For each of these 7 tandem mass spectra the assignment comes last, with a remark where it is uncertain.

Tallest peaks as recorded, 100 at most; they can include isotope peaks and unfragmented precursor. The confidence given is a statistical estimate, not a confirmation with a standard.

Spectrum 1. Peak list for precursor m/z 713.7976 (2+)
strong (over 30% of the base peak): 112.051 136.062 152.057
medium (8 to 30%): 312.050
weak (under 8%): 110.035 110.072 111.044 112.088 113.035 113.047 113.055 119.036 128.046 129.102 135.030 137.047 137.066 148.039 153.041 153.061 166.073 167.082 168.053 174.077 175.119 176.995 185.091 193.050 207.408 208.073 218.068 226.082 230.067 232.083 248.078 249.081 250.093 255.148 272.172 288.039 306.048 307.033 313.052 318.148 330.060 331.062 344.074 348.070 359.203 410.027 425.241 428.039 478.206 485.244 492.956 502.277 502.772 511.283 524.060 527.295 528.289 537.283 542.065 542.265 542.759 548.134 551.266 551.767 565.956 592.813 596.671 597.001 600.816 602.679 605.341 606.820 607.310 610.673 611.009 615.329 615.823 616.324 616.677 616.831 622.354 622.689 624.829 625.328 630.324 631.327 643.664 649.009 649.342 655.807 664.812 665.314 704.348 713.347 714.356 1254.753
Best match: S(ph)ASPGPRS(ph)PASPR
Estimated probability: 50%
Competing matches: SAS(ph)PGPRS(ph)PASPR (prob. 25%); S(ph)ASPGPRSPAS(ph)PR (prob. 5%)
Protein match: UBA domain-containing protein 3 (NCU01150, Q1K754) | Precursor neutral mass: 1425.581 Da
Ions assigned for the leading candidate: 112.088 -> Imm-R-NH3, 175.119 -> y1, 255.148 -> y2-NH3, 272.172 -> y2, 359.203 -> y3, 425.241 -> y8-H3PO4++, 502.277 -> y10-H3PO4++, 527.295 -> y5, 542.265 -> y10-H2O++, 542.759 -> y10-NH3++, 551.266 -> y10++, 551.767 -> y10++ M+1, 664.812 -> precursor-H3PO4++

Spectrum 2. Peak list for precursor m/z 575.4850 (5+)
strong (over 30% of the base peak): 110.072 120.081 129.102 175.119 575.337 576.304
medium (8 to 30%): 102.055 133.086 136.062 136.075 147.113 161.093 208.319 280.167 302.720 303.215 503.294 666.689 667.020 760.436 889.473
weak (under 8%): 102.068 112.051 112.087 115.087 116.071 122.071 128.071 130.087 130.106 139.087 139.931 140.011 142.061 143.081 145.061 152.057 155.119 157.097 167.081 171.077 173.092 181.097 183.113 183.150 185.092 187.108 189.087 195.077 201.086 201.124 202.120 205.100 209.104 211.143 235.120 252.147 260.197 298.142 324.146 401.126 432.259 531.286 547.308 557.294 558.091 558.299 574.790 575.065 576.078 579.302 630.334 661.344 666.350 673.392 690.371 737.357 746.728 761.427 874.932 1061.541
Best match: TSSPLAHFESRPLVS(ph)SHAESGLAEKR
Estimated probability: 25%
Competing matches: TSSPLAHFESRPLVSS(ph)HAESGLAEKR (prob. 25%); TSS(ph)PLAHFESRPLVSSHAESGLAEKR (prob. 20%); TSSPLAHFES(ph)RPLVSSHAESGLAEKR (prob. 15%)
Protein match: COPII coat assembly protein sec16 (sec16, Q9HEC9) | Precursor neutral mass: 2872.389 Da
Ions assigned for the leading candidate: 102.055 -> Imm-E, 110.072 -> Imm-H, 112.087 -> Imm-R-NH3, 120.081 -> Imm-F, 161.093 -> a2, 171.077 -> b2-H2O, 175.119 -> y1, 189.087 -> b2, 252.147 -> y4++, 303.215 -> y2, 432.259 -> y3, 503.294 -> y4, 557.294 -> b6, 558.299 -> b6 M+1, 673.392 -> y6, 760.436 -> y7, 889.473 -> y8

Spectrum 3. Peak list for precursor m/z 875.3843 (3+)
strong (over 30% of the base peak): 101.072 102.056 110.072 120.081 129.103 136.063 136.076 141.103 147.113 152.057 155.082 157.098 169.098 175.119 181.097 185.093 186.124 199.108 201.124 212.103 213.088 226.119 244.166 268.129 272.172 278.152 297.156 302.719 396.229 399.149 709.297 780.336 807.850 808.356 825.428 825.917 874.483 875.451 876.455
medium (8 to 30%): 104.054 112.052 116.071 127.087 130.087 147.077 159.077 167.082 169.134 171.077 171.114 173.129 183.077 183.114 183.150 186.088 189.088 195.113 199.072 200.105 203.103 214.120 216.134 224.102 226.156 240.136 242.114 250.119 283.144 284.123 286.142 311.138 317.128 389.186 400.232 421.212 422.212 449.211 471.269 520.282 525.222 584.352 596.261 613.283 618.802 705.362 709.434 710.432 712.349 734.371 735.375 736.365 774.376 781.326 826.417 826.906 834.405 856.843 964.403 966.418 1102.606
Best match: QGMPAGAVISPPDSAS(ph)EDEGQLEMK
Estimated probability: 55%
Competing matches: QGMPAGAVISPPDS(ph)ASEDEGQLEMK (prob. 30%)
Protein match: CBM21 domain-containing protein (NCU08779, U9W3Q8) | Precursor neutral mass: 2623.131 Da
Ions assigned for the leading candidate: 101.072 -> a1, 102.056 -> Imm-E, 104.054 -> Imm-M, 129.103 -> y1-H2O, 130.087 -> y1-NH3, 147.113 -> y1, 186.088 -> b2, 278.152 -> y2, 317.128 -> b3, 389.186 -> y3-H2O, 520.282 -> y4, 613.283 -> b7, 705.362 -> y6, 712.349 -> b8, 807.850 -> y15-H3PO4++, 808.356 -> y15-H3PO4++ M+1, 825.428 -> b9, 834.405 -> y7, 856.843 -> y15++

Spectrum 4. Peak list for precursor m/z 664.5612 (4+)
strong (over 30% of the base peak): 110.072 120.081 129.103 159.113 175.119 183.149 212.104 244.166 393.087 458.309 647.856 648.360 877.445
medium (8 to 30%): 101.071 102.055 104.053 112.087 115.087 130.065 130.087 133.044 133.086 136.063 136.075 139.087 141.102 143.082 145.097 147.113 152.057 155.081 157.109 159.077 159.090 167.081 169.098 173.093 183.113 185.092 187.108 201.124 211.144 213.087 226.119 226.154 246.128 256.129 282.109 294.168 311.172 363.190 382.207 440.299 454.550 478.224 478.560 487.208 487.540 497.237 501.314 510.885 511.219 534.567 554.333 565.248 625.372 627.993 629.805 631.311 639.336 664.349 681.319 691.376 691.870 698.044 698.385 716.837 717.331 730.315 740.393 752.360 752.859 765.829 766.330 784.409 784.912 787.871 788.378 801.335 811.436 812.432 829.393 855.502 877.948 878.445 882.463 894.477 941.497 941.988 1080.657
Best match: RHS(ph)SDKGSTHSAQAAATAADAPNVPK
Estimated probability: 60%
Competing matches: RHSS(ph)DKGSTHSAQAAATAADAPNVPK (prob. 20%); RHSSDKGSTHS(ph)AQAAATAADAPNVPK (prob. 5%); RHSSDKGS(ph)THSAQAAATAADAPNVPK (prob. 5%)
Protein match: DnaJ domain-containing protein (NCU06052, Q7S4Z8) | Precursor neutral mass: 2654.216 Da
Ions assigned for the leading candidate: 101.071 -> Imm-Q, 110.072 -> Imm-H, 112.087 -> Imm-R-NH3, 129.103 -> y1-H2O, 130.087 -> y1-NH3, 147.113 -> y1, 226.154 -> y2-H2O, 244.166 -> y2, 294.168 -> b2, 311.172 -> internal-PNV, 363.190 -> b3-H3PO4, 382.207 -> internal-APNV, 487.208 -> b13+++, 487.540 -> b13+++ M+1, 510.885 -> b14+++, 511.219 -> b14+++ M+1, 534.567 -> b15+++, 554.333 -> y5, 565.248 -> b5-H3PO4, 625.372 -> y6, 681.319 -> b13-H3PO4++, 716.837 -> b14-H3PO4++, 730.315 -> b13++, 740.393 -> y7, 752.360 -> b15-H3PO4++, 752.859 -> b15-H3PO4++ M+1, 765.829 -> b14++, 766.330 -> b14++ M+1, 787.871 -> b16-H3PO4++, 788.378 -> b16-H3PO4++ M+1, 801.335 -> b15++, 811.436 -> y8, 812.432 -> y8 M+1, 882.463 -> y9

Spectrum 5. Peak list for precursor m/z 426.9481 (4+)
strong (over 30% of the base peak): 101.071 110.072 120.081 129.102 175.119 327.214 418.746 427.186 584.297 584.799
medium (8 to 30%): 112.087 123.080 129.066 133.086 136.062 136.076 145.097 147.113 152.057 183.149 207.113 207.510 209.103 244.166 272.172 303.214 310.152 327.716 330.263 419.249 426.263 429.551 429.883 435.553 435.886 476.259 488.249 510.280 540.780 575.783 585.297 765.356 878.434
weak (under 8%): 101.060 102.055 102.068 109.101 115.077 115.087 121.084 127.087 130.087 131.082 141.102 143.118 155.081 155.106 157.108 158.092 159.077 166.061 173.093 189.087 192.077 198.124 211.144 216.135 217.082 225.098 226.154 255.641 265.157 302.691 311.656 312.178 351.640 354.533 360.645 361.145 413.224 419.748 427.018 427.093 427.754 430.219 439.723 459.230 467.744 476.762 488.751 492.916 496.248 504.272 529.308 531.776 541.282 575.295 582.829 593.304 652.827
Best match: RSTAHS(ph)MATTAPTHR
Estimated probability: 70%
Competing matches: RS(ph)TAHSMATTAPTHR (prob. 15%); RST(ph)AHSMATTAPTHR (prob. 10%)
Protein match: BHLH domain-containing protein (NCU05970, Q7RU12) | Precursor neutral mass: 1703.763 Da
Ions assigned for the leading candidate: 110.072 -> Imm-H, 112.087 -> Imm-R-NH3, 157.108 -> y1-H2O, 158.092 -> y1-NH3, 175.119 -> y1, 207.113 -> y3++, 255.641 -> y4++, 310.152 -> internal-TAH, 311.656 -> b6-H3PO4++, 312.178 -> y2, 351.640 -> b6-H2O++, 360.645 -> b6++, 361.145 -> b6++ M+1, 413.224 -> y3, 510.280 -> y4

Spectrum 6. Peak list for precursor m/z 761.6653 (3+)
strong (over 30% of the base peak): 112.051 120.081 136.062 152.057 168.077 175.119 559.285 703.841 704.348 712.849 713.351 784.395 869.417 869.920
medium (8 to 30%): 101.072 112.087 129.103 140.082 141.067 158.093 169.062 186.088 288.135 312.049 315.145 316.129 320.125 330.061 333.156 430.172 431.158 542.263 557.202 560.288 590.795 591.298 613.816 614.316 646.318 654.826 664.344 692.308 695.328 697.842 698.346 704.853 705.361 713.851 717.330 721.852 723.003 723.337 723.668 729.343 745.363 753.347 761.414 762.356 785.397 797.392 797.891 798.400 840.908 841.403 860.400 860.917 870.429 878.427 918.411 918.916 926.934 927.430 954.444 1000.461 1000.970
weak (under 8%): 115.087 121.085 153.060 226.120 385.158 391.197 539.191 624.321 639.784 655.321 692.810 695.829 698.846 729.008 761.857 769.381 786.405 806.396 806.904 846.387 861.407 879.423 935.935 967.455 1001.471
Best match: QGFDGSGEVQGRNS(ph)PQPASER
Estimated probability: 99%
Calculated mass: 2281.9713 Da | Backbone bonds with an ion: 10 of 20 | Protein match: S-adenosylmethionine-dependent methyltransferase-like protein (NCU00486, Q7RWU1) | Precursor neutral mass: 2281.974 Da | Stretches of unproven order: Q1-G2, G5-S6, G7-E8, V9-Q10, G11-S14, P15-Q16, P17-A18, S19-E20
Ions assigned: 101.072 -> a1, 112.087 -> Imm-R-NH3, 120.081 -> Imm-F, 121.085 -> Imm-F M+1, 158.093 -> a2, 168.077 -> b2-H2O, 169.062 -> b2-NH3, 175.119 -> y1, 186.088 -> b2, 226.120 -> internal-PQ, 315.145 -> b3-H2O, 316.129 -> b3-NH3, 320.125 -> internal-GFD, 333.156 -> b3, 391.197 -> y3, 430.172 -> b4-H2O, 431.158 -> b4-NH3, 542.263 -> y5-NH3, 559.285 -> y5, 560.288 -> y5 M+1, 590.795 -> y11-H3PO4++, 591.298 -> y11-H3PO4++ M+1, 639.784 -> y11++, 654.826 -> y12-H3PO4++, 729.008 -> precursor-H3PO4+++, 729.343 -> precursor-H3PO4+++ M+1, 753.347 -> y13++, 784.395 -> y7, 785.397 -> y7 M+1, 786.405 -> y7 M+2, 797.392 -> y15-H3PO4++, 797.891 -> y15-H3PO4++ M+1, 798.400 -> y15-H3PO4++ M+2, 840.908 -> y16-H3PO4++, 841.403 -> y16-H3PO4++ M+1, 846.387 -> y15++, 869.417 -> y17-H3PO4++, 869.920 -> y17-H3PO4++ M+1, 870.429 -> y17-H3PO4++ M+2, 918.411 -> y17++, 918.916 -> y17++ M+1, 926.934 -> y18-H3PO4++, 927.430 -> y18-H3PO4++ M+1, 967.455 -> y9-H3PO4, 1000.461 -> y19-H3PO4++, 1000.970 -> y19-H3PO4++ M+1, 1001.471 -> y19-H3PO4++ M+2

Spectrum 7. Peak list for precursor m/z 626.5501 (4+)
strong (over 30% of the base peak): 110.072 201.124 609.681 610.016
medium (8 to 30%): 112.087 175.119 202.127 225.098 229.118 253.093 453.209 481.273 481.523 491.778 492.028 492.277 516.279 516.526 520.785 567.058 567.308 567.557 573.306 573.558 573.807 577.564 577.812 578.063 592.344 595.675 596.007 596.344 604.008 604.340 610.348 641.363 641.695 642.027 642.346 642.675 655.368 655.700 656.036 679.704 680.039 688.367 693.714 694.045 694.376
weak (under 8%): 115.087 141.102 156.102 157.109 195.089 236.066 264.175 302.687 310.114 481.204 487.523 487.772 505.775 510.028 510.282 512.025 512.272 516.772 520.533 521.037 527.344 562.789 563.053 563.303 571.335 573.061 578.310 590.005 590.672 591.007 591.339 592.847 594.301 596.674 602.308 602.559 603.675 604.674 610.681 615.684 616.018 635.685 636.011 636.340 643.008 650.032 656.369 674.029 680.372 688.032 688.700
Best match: DIDHGMISVRPPS(ph)RPAS(ph)PVRR
Estimated probability: 55%
Competing matches: DIDHGMIS(ph)VRPPSRPAS(ph)PVRR (prob. 30%)
Protein match: DUF8035 domain-containing protein (NCU00627, Q7SI25) | Precursor neutral mass: 2502.171 Da
Ions assigned for the leading candidate: 110.072 -> Imm-H, 112.087 -> Imm-R-NH3, 157.109 -> y1-H2O, 175.119 -> y1, 201.124 -> a2, 202.127 -> a2 M+1, 229.118 -> b2, 264.175 -> y4++, 310.114 -> internal-DHG, 453.209 -> a4, 481.204 -> b4, 527.344 -> y4, 562.789 -> b10++, 602.308 -> b11-H2O++

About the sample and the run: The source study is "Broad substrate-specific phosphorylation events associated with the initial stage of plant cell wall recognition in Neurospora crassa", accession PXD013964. The sample analysed here came from Neurospora crassa. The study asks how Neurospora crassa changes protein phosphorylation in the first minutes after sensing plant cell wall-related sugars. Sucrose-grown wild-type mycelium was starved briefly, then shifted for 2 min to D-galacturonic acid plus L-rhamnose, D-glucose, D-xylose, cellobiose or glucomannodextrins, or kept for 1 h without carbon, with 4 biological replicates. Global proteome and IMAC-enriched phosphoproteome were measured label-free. Enzymatic digestion was performed using trypsin. Mass spectrometer: Q Exactive.